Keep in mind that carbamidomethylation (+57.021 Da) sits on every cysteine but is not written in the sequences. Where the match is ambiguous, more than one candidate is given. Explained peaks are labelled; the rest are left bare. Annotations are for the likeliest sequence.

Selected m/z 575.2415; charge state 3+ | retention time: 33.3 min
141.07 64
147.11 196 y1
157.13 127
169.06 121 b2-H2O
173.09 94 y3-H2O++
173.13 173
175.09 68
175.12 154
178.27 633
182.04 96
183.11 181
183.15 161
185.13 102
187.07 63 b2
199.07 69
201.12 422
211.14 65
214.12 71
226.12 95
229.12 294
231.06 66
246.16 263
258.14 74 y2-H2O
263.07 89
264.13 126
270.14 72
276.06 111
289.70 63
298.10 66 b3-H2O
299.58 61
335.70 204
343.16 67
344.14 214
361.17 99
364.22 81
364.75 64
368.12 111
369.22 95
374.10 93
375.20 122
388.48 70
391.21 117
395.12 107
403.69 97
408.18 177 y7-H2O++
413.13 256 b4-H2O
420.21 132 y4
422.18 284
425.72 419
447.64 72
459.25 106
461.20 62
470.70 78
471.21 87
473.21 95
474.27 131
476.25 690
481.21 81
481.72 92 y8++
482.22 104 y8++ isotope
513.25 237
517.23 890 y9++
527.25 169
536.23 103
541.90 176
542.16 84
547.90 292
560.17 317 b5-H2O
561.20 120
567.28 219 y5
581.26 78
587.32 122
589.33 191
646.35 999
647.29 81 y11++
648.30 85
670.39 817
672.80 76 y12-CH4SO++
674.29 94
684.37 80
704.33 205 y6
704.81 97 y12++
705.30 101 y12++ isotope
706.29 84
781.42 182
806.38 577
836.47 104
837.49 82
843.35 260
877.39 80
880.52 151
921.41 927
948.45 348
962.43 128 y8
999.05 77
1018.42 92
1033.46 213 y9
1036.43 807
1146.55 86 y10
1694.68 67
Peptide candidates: {"EGEDM[Oxidation]IAEEHFGSEK": "99%"}
Mods: oxidation on M5 | Matched intensity: 20% | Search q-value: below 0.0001 | Protein match: Spectrin beta chain (SPTBN1, A0A2I3M122) | Measured neutral mass: 1722.703 Da

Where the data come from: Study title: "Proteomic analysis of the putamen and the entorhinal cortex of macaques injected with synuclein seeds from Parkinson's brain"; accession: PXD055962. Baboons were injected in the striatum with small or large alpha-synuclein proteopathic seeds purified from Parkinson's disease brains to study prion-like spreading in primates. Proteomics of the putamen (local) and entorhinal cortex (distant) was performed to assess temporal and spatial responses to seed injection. The sample: organism: Papio (baboon). Enzyme: trypsin. The instrument was Orbitrap Fusion Lumos, and the fragmentation method was HCD.